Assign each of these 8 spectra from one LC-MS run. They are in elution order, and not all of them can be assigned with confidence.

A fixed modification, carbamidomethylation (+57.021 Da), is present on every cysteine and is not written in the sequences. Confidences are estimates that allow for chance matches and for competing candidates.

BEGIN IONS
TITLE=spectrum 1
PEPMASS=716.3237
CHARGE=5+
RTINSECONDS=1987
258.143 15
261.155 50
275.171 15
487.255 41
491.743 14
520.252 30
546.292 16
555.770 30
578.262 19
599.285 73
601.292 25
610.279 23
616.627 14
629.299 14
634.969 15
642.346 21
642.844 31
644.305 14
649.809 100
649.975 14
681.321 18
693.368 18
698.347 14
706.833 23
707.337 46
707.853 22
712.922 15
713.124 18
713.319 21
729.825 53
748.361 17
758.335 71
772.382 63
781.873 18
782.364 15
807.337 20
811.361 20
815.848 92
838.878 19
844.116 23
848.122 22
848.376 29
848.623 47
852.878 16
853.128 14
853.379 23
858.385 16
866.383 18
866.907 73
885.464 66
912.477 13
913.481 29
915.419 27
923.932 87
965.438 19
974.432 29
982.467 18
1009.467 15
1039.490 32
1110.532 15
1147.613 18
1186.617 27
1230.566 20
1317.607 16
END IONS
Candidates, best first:
1. GLSQGLHGFHIHEFGDNTNGCTSAGPHFNPENK isolated at M+1: 70%
2. GLSQGNHGFHIHEFGDNTNGCTSAGPHFNPENK: 15%
Identified fragments (best match): b(3) at 258.143, y(2) at 261.155, y(4) at 487.255, y(8)++ at 491.743, y(9)++ at 520.252, y(10)++ at 555.770, y(11)++ at 599.285, y(5) at 601.292, y(12)++ at 649.809, b(18)+++ at 649.975, b(7) at 693.368, b(13)-H2O++ at 698.347, y(13)++ at 729.825, y(6) at 748.361, y(14)++ at 758.335, b(14)-NH3++ at 772.382, y(23)+++ at 848.376, b(16)++ at 866.907, b(17)-NH3++ at 915.419, b(17)++ at 923.932, y(8)-NH3 at 965.438, y(8) at 982.467, y(9) at 1039.490, y(10) at 1110.532, b(11) at 1147.613

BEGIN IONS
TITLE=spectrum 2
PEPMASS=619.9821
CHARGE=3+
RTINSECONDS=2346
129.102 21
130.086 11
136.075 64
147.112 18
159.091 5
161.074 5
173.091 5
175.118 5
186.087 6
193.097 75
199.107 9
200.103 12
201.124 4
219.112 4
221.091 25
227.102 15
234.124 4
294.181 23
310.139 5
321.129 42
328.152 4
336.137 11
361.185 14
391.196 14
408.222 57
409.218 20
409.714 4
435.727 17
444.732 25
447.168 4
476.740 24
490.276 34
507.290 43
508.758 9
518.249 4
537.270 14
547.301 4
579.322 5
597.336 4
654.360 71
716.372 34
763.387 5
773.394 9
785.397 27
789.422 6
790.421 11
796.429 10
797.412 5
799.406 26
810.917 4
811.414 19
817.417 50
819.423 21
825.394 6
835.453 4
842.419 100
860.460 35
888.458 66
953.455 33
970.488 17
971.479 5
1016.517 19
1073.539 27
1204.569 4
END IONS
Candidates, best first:
1. GYLRPETAQGMFVNFK: 99%
Identified fragments: y(1)-H2O at 129.102, y(1)-NH3 at 130.086, immonium Y at 136.075, y(1) at 147.112, TA internal at 173.091, QG internal at 186.087, a(2) at 193.097, PE-CO internal at 199.107, AQ internal at 200.103, b(2) at 221.091, PE internal at 227.102, y(2) at 294.181, PET-H2O internal at 310.139, PET internal at 328.152, GMF internal at 336.137, FVN internal at 361.185, y(3)-NH3 at 391.196, y(3) at 408.222, b(7)++ at 409.218, b(8)-H2O++ at 435.727, b(8)++ at 444.732, b(4) at 490.276, y(4) at 507.290, b(9)++ at 508.758, b(10)++ at 537.270, y(5) at 654.360, b(6) at 716.372, y(6) at 785.397, a(7) at 789.422, b(7)-H2O at 799.406, y(14)-NH3++ at 810.917, b(7) at 817.417, y(14)++ at 819.423, y(7)-NH3 at 825.394, y(7) at 842.419, a(8) at 860.460, b(8) at 888.458, y(8)-NH3 at 953.455, y(8) at 970.488, b(9) at 1016.517, b(10) at 1073.539, b(11) at 1204.569

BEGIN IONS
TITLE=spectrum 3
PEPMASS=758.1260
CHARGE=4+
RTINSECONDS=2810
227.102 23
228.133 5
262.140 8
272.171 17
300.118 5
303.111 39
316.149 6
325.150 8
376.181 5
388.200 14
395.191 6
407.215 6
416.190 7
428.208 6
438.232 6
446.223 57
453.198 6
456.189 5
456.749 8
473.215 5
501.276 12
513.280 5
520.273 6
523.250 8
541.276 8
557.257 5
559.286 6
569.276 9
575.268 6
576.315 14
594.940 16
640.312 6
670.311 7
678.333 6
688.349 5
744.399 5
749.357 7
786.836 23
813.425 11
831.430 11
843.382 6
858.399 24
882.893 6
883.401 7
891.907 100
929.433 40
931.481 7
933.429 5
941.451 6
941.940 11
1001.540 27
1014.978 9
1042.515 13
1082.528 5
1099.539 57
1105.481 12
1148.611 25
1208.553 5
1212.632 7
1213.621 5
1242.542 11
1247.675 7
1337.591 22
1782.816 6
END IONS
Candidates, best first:
1. KIGYNPASVAFVPISGWHGDNMLEPSDK: 99%
Identified fragments: EP internal at 227.102, y(2) at 262.140, PSD internal at 300.118, b(8)-H2O++ at 407.215, y(4)-H2O at 428.208, y(4) at 446.223, b(9)-H2O++ at 456.749, b(10)++ at 501.276, PISGW internal at 541.276, y(5)-H2O at 557.257, b(5)-NH3 at 559.286, y(5) at 575.268, b(5) at 576.315, y(16)+++ at 594.940, PISGWH internal at 678.333, y(6) at 688.349, b(7) at 744.399, y(14)++ at 786.836, b(8)-H2O at 813.425, b(8) at 831.430, y(15)++ at 843.382, y(16)-H2O++ at 882.893, y(16)-NH3++ at 883.401, y(16)++ at 891.907, y(8) at 933.429, y(17)++ at 941.451, b(10) at 1001.540, y(18)++ at 1014.978, y(10) at 1105.481, b(11) at 1148.611, y(11) at 1242.542, b(12) at 1247.675, y(16) at 1782.816

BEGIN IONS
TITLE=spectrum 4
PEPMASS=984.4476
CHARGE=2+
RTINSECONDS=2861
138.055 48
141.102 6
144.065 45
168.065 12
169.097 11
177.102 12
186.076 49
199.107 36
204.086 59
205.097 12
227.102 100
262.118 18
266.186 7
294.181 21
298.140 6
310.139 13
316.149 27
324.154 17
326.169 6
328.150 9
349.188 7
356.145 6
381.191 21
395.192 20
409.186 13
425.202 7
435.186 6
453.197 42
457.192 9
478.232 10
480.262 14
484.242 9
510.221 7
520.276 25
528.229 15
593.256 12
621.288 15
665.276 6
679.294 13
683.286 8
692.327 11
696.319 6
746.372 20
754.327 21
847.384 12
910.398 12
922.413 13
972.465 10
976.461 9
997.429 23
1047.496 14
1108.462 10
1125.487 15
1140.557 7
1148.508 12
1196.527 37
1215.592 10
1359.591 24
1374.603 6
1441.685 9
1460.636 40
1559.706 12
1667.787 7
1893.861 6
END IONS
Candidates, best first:
1. GFGFVTYAQSSMVDEAMK: 99%
Identified fragments: a(2) at 177.102, b(2) at 205.097, b(3) at 262.118, y(3) at 349.188, a(4) at 381.191, b(4) at 409.186, y(4) at 478.232, y(5) at 593.256, y(6) at 692.327, y(8) at 910.398, y(9) at 997.429, y(10)-NH3 at 1108.462, y(10) at 1125.487, y(11) at 1196.527, y(12) at 1359.591, y(13) at 1460.636, y(14) at 1559.706

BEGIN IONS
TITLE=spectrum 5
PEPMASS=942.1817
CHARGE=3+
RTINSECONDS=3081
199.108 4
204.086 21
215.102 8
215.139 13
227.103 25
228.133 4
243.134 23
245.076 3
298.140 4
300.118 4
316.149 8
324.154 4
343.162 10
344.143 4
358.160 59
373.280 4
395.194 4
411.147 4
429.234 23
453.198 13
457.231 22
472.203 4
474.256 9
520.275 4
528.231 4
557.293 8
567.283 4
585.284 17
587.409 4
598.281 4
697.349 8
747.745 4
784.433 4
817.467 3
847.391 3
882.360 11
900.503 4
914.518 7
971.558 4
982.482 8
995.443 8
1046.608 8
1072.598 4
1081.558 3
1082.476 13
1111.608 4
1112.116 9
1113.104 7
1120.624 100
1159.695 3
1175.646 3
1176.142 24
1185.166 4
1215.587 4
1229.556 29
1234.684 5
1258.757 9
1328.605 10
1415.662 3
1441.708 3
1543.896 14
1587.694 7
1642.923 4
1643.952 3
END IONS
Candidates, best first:
1. LEDVQPSDLGQVGEVVITKDDTLLLK: 90%
Identified fragments: DV internal at 215.102, a(2) at 215.139, VQ internal at 228.133, b(2) at 243.134, ED internal at 245.076, SDL-H2O internal at 298.140, PSD internal at 300.118, SDL internal at 316.149, DVQ internal at 343.162, EDV internal at 344.143, b(3) at 358.160, y(3) at 373.280, a(4) at 429.234, b(4) at 457.231, EDVQ internal at 472.203, a(5) at 557.293, b(5)-H2O at 567.283, b(5) at 585.284, y(5) at 587.409, PSDLGQ internal at 598.281, y(7) at 817.467, y(17)++ at 914.518, y(9) at 1046.608, y(21)-H2O++ at 1111.608, y(21)-NH3++ at 1112.116, y(21)++ at 1120.624, y(10) at 1159.695, y(22)-H2O++ at 1175.646, y(22)-NH3++ at 1176.142, y(11) at 1258.757, y(14) at 1543.896

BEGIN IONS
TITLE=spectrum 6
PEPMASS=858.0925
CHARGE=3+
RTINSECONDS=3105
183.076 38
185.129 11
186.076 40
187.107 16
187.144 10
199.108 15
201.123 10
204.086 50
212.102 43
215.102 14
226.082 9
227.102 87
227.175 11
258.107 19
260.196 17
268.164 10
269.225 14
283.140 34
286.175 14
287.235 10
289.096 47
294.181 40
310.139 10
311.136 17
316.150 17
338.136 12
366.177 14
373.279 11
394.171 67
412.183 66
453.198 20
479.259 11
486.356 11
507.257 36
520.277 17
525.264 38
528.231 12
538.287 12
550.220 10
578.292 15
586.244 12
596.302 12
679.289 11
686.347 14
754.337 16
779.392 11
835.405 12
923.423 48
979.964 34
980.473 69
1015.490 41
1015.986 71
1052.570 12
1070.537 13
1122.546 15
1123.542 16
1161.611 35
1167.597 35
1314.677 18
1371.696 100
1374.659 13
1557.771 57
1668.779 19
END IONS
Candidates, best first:
1. EAGATLAICQWGFDDEANHLLLK: 99%
Identified fragments: b(2)-H2O at 183.076, y(3)++ at 187.144, b(3) at 258.107, y(2) at 260.196, ATL-H2O internal at 268.164, ATL internal at 286.175, b(4)-H2O at 311.136, y(3) at 373.279, b(5)-H2O at 412.183, y(4) at 486.356, b(6)-H2O at 525.264, b(7)-H2O at 596.302, y(12)++ at 686.347, y(13)++ at 779.392, y(15)++ at 923.423, y(16)++ at 979.964, y(16)++ M+1 at 980.473, b(10) at 1015.490, y(9) at 1052.570, y(19)++ at 1122.546, y(10) at 1167.597, y(11) at 1314.677, y(12) at 1371.696, y(13) at 1557.771, y(14)-NH3 at 1668.779

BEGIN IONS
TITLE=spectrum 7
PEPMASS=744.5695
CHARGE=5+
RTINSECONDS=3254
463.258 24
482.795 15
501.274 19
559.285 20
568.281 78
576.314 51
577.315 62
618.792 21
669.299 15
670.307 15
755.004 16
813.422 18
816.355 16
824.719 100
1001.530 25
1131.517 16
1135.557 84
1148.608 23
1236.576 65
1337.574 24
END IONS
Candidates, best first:
1. KIGYNPASVAFVPISGWHGDNMLEPSDKMPWFK: 60%
2. something else: 40%
Identified fragments: b(10)++ at 501.274, b(5)-NH3 at 559.285, y(9)++ at 568.281, b(5) at 576.314, y(4) at 577.315, b(8)-H2O at 813.422, y(21)+++ at 824.719, b(10) at 1001.530, y(19)++ at 1131.517, y(9) at 1135.557, b(11) at 1148.608, y(21)++ at 1236.576

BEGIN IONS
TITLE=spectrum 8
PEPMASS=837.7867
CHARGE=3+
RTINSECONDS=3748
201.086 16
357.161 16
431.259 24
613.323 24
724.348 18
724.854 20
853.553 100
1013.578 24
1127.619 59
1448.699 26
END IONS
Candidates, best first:
1. AELDALLTDESLINCPVLILGNK: 90%
Identified fragments: b(2) at 201.086, CPV internal at 357.161, y(4) at 431.259, b(6) at 613.323, y(8) at 853.553, y(9) at 1013.578, y(10) at 1127.619

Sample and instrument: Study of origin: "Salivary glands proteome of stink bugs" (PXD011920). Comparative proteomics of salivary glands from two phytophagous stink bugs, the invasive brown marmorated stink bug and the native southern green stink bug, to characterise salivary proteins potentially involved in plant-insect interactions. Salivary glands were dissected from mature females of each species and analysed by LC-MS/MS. Recorded for this sample: material: salivary glands (mature females); extract: soluble protein, trypsin digest. The peptides come from proteins digested with trypsin. Spectra from Q Exactive Plus.